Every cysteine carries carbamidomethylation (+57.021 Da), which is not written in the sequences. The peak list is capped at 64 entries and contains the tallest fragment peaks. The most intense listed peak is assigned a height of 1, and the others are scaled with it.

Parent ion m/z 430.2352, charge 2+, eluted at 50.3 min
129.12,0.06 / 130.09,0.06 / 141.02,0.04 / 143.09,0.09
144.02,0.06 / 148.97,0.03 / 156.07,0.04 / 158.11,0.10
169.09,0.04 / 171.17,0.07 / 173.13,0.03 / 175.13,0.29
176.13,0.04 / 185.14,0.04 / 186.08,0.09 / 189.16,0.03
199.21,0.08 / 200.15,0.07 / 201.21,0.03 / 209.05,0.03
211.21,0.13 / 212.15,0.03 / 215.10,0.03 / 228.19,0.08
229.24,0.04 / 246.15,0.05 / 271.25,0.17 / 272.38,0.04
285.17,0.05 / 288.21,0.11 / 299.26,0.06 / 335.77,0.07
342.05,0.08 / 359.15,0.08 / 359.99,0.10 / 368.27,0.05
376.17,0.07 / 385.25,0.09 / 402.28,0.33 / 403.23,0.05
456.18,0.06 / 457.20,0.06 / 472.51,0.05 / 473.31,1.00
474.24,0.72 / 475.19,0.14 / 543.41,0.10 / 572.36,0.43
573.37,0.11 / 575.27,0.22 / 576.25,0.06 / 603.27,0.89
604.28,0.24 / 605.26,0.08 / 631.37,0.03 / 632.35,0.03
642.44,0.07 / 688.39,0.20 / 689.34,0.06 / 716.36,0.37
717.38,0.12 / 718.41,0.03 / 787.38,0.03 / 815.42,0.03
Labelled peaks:
m/z 143.09: a2
m/z 158.11: y1-17
m/z 171.17: b2
m/z 175.13: y1
m/z 271.25: y2-17
m/z 288.21: y2
m/z 473.31: y4
m/z 572.36: b6
m/z 573.37: b6 13C
Ranking: {"AVTDQGLR": "fairly high"}
PTMs: none
Calculated monoisotopic mass: 858.4559 Da
Taxon: Mycolicibacterium smegmatis
Observed mass: 858.456 Da
Residues the ladder does not order: A1-V2, T3-D4, Q5-G6

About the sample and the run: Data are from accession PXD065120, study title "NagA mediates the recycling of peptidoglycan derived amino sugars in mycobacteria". Species sampled: Mycolicibacterium smegmatis. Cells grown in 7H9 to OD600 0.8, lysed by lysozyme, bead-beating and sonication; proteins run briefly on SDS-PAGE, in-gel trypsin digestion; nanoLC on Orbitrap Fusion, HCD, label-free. Experimental condition: material: whole cells; medium: Middlebrook 7H9; time: mid-exponential phase (OD600 0.8); genotype: nagA deletion mutant. Proteins were cut into peptides with trypsin. Tandem mass spectra were obtained on Orbitrap Fusion. Fragments were measured at unit resolution, so match them within 0.5 m/z.